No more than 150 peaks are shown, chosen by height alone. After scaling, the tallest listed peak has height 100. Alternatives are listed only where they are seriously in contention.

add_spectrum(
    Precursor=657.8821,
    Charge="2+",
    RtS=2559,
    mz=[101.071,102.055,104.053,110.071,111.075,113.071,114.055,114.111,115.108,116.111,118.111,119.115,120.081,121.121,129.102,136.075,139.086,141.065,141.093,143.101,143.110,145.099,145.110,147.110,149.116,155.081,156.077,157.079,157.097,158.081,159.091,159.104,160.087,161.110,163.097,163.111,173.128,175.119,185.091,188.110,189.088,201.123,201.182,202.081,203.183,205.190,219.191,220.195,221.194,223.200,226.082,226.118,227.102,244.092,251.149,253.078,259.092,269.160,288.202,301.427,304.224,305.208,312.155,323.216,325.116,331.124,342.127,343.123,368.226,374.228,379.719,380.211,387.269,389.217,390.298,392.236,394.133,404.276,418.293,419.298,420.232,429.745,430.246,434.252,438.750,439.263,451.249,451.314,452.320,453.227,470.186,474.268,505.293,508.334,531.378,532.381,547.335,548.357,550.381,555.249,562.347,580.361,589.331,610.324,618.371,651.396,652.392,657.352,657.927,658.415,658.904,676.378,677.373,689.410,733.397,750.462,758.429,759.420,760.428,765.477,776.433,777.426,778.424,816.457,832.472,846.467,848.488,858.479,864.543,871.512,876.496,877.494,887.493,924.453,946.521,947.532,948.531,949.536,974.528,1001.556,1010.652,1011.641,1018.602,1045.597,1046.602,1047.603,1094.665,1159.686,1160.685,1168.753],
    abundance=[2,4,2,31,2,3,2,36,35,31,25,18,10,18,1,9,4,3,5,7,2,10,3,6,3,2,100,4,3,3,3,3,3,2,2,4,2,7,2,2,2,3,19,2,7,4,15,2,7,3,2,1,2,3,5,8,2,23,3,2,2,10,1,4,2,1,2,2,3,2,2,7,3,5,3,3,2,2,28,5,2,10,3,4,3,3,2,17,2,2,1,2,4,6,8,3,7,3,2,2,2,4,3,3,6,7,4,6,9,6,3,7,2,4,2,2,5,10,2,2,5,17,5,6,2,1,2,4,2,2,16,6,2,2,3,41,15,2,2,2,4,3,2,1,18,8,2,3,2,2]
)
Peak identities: 102.06: Imm-E; 110.07: Imm-H; 111.08: Imm-H isotope; 114.11: tag reporter; 115.11: tag reporter; 116.11: tag reporter; 118.11: tag reporter; 119.12: tag reporter; 121.12: tag reporter; 156.08: y1; 157.08: y1 isotope; 173.13: int(TV-CO); 201.12: int(TV); 251.15: y2-H2O; 259.09: int(EE); 269.16: y2; 368.23: y3; 390.30: a1; 418.29: b1; 419.30: b1 isotope; 439.26: y4; 547.34: b2; 676.38: b3; 759.42: b4-H2O; 760.43: b4-H2O isotope; 777.43: b4; 778.42: b4 isotope; 858.48: b5-H2O; 876.50: b5; 877.49: b5 isotope; 947.53: b6; 948.53: b6 isotope; 949.54: b6 2nd isotope; 1018.60: a7; 1046.60: b7; 1047.60: b7 isotope; 1159.69: b8; 1160.69: b8 isotope
Best match: [iTRAQ8plex]-LEETVAVIH (very strong, 99%)
Modifications: an iTRAQ 8-plex tag on the N-terminus
Mass error: -0.1 ppm
Protein: Succinate--CoA ligase [ADP-forming] subunit beta, mitochondrial (C7M84_000500, A0A3R7SY44)
Residues: 220-228
Measured neutral mass: 1313.750 Da
Termini: one end was not made by the enzyme

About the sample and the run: The sample originates from Penaeus vannamei. Sample conditions: material: hepatopancreas; treatment: white spot syndrome virus infection; time: 12 h post infection. Protein cleavage by trypsin. Measurements were performed with Q Exactive HF as the instrument.